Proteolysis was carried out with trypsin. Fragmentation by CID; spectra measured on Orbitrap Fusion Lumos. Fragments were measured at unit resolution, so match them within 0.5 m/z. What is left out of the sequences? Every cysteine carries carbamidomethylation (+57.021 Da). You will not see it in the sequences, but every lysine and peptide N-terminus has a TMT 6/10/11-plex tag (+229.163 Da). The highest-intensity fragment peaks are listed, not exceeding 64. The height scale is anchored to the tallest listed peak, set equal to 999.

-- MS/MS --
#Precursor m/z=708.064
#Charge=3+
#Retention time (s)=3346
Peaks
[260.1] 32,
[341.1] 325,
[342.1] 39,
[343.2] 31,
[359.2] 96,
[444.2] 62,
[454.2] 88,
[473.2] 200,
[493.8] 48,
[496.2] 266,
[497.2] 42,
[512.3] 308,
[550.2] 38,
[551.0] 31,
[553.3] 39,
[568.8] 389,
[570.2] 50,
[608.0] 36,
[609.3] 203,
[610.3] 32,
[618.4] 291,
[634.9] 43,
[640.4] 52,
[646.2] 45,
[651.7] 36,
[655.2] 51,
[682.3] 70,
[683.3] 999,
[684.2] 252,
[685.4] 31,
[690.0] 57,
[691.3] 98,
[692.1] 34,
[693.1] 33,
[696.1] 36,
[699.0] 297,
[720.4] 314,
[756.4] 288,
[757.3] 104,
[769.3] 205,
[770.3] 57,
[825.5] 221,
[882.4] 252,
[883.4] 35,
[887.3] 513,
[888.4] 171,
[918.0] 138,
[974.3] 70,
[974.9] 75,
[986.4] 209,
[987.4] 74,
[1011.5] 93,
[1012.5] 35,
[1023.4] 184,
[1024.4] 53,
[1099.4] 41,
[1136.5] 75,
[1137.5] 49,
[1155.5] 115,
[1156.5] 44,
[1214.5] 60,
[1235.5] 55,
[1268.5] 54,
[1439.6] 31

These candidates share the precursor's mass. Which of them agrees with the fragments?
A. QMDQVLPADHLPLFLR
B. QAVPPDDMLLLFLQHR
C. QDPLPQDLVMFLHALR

Candidate C. How many b and y ions does each candidate match? 6 for A, 3 for B and 25 for C.

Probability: 0.99
Assignments: b4 at 683.3, y7 at 887.3, b8²⁺ at 568.8, y3-H2O at 341.1, y12²⁺ at 720.4, b7²⁺ or y13-H2O³⁺ at 512.3, b9²⁺ at 618.4, y6 at 756.4, y4 at 496.2, b4+i at 684.2, b13²⁺ at 882.4, y14²⁺ at 825.5, y8 at 986.4, y5 at 609.3, b2 at 473.2, b7 at 1023.4, y7+i at 888.4, b14²⁺ at 918.0, y3 at 359.2, b8 at 1136.5, y8+i at 987.4, y7²⁺ at 444.2, y10 at 1214.5, b9 at 1235.5, b7+i at 1024.4, b3 at 570.2, b8+i at 1137.5, y8²⁺ at 493.8, y4+i at 497.2, y9 at 1099.4, b3-NH3 at 553.3, y9²⁺ at 550.2, y10²⁺ at 608.0, y5+i at 610.3, y12 at 1439.6